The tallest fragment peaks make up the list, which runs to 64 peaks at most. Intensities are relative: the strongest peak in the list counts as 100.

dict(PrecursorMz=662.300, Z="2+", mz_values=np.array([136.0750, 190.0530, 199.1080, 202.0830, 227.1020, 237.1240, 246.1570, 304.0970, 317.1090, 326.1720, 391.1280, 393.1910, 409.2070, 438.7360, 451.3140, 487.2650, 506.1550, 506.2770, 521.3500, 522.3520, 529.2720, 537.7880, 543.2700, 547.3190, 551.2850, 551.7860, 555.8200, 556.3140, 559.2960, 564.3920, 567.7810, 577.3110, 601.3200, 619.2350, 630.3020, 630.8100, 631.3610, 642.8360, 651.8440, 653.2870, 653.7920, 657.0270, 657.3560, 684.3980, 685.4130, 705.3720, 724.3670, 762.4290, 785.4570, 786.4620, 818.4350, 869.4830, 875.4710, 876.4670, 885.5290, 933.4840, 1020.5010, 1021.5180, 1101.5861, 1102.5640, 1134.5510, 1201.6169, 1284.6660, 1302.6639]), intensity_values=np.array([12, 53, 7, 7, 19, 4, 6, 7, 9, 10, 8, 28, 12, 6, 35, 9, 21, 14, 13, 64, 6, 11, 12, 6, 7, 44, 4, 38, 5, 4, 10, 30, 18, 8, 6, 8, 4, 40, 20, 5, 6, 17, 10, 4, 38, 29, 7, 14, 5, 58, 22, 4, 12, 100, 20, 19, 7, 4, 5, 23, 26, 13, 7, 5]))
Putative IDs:
1. [Acetyl]-M[Oxidation]NSDLQAIM[Oxidation]AR 99%
Mods: acetylation on the N-terminus, oxidation on M1 and oxidation on M9 | Chemical formula: C52H90N16O20S2 | Calculated monoisotopic mass: 1322.5959 Da | Taxon: Phaeodactylum tricornutum | Order not shown by the fragments: A10-R11
Ions assigned:
m/z 246.1570: y2
m/z 393.1910: y3
m/z 506.2770: y4
m/z 577.3110: y5
m/z 705.3720: y6
m/z 933.4840: y8
m/z 1020.5010: y9
m/z 1134.5510: y10
m/z 567.7810: y10^2
m/z 190.0530: b1
m/z 304.0970: b2
m/z 391.1280: b3
m/z 506.1550: b4
m/z 619.2350: b5
m/z 869.4830: y8-CH4SO
m/z 630.3020: precursor-CH4SO^2
m/z 653.7920: precursor-NH3^2
m/z 317.1090: internal-NSD

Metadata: Organism: Phaeodactylum tricornutum. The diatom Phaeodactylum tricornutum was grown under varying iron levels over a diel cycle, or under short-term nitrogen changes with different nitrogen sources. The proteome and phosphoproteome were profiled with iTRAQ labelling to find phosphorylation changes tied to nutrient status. Sample conditions: material: cells. The proteins had been digested by trypsin. Mass spectrometer used: LTQ Orbitrap Velos.